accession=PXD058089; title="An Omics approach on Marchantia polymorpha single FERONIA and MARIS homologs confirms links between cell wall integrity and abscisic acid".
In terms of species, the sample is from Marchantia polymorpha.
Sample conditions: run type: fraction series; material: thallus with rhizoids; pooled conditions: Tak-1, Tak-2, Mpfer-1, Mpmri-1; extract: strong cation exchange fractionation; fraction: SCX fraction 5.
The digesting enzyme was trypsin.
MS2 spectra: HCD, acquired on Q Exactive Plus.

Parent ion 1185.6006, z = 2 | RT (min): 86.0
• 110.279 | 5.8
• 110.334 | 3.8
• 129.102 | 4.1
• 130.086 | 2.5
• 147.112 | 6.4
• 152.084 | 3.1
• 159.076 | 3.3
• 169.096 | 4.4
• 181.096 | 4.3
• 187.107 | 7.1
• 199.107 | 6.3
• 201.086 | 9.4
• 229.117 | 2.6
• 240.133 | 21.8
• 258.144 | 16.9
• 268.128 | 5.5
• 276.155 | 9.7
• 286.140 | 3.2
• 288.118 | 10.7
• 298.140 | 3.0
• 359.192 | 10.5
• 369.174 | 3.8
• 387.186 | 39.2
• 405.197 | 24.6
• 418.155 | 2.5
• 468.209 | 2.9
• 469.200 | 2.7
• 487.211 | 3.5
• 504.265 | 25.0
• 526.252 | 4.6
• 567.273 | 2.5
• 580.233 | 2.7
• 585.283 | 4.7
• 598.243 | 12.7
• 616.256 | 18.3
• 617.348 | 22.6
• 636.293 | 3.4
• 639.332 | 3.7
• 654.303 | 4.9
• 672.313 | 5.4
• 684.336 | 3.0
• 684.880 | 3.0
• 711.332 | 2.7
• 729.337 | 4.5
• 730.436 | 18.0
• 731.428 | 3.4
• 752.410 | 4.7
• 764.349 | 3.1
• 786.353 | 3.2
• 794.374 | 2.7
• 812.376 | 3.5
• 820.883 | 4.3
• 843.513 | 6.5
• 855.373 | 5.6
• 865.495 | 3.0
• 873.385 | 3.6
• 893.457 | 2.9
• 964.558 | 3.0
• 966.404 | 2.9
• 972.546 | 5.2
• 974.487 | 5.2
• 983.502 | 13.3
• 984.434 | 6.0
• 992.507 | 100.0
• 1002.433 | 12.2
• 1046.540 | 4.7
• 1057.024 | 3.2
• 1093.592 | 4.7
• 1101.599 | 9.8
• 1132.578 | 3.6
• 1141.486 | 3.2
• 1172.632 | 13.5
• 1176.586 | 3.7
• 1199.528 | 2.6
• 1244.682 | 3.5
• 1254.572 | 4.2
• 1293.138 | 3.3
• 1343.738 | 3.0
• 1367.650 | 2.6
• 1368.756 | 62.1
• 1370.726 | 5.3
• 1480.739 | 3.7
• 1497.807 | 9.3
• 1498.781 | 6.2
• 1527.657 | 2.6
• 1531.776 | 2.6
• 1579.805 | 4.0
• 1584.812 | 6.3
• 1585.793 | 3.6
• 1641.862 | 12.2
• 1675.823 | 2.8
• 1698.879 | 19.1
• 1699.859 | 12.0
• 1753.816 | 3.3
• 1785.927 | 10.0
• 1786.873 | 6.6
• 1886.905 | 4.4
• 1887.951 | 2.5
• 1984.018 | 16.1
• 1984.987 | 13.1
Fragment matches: 147.11 is y1 +K, 276.16 is y2 +E, 405.20 is y3 +E, 504.27 is y4 +V, 617.35 is y5 +L, 730.44 is y6 +L, 843.51 is y7 +I, 972.55 is y8 +E, 1101.60 is y9 +E, 1172.63 is y10 +A, 1368.76 is y12 +PV, 684.88 is y12++, 1497.81 is y13 +E, 1584.81 is y14 +S, 1641.86 is y15 +G, 1698.88 is y16 +G, 1785.93 is y17 +S, 893.46 is y17++, 1984.02 is y19 +PT, 992.51 is y19++, 1057.02 is y20++ +E, 187.11 is b2 +VS, 258.14 is b3 +A, 387.19 is b4 +E, 585.28 is b6 +PT, 672.31 is b7 +S, 729.34 is b8 +G, 786.35 is b9 +G, 873.39 is b10 +S, 1002.43 is b11 +E, 1527.66 is b16, 1753.82 is b18 +IL, 129.10 is y1-H2O, 130.09 is y1-NH3, 983.50 is y19-H2O++, 169.10 is b2-H2O, 240.13 is b3-H2O, 369.17 is b4-H2O, 567.27 is b6-H2O, 654.30 is b7-H2O, 711.33 is b8-H2O, 855.37 is b10-H2O, 984.43 is b11-H2O, 359.19 is a4, 1176.59 is precursor-H2O++, 159.08 is int(SA), 181.10 is int(PT-H2O), 199.11 is int(PT), 201.09 is int(AE), 229.12 is int(VE), 268.13 is int(PTS-H2O), 286.14 is int(PTS), 288.12 is int(SAE), 298.14 is int(AEP), 487.21 is int(PTSGGS), 526.25 is int(PVAEE), 639.33 is int(PVAEEI)
Best hit: VSAEPTSGGSEPVAEEILLVEEK
Posterior probability: 99%
Modifications: none; Chemical formula: C102H168N24O40; Precursor error: +0.7 ppm; Intensity explained: 76%; Bonds covered: 19 of 22; Protein: 3-hydroxyisobutyryl-CoA hydrolase (AXG93_1615s1330, A0A176VUK5); Protein's organism: Marchantia polymorpha